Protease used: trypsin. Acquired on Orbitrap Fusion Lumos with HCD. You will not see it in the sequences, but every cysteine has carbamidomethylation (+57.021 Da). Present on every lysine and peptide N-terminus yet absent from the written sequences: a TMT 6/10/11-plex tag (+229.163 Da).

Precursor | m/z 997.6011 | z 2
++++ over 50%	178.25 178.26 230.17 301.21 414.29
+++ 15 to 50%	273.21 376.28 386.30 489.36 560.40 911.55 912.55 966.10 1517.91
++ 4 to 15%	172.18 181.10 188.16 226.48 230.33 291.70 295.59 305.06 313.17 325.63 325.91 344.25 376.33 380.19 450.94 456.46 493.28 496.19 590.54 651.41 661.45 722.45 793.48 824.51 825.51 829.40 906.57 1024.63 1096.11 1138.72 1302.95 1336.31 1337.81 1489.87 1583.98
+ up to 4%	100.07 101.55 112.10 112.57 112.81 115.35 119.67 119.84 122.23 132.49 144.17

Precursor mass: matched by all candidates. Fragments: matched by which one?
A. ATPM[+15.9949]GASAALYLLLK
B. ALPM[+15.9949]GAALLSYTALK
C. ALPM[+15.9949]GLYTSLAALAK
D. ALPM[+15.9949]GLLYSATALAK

ALPM[+15.9949]GAALLSYTALK, candidate B. b and y ions that find a matching peak: 3 for A, 9 for B, 4 for C and 4 for D.

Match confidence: firm
Peaks accounted for: 301.21 b1+, 414.29 b2+, 230.17 intact tag, 376.28 y1+, 273.21 a1+, 386.30 a2+, 489.36 y2+, 912.55 y6+ isotope, 911.55 y6+, 560.40 y3+, 1024.63 y7+, 825.51 y5+ isotope, 661.45 y4+, 824.51 y5+, 906.57 b8-CH4SO+, 793.48 b7-CH4SO+, 651.41 b5-CH4SO+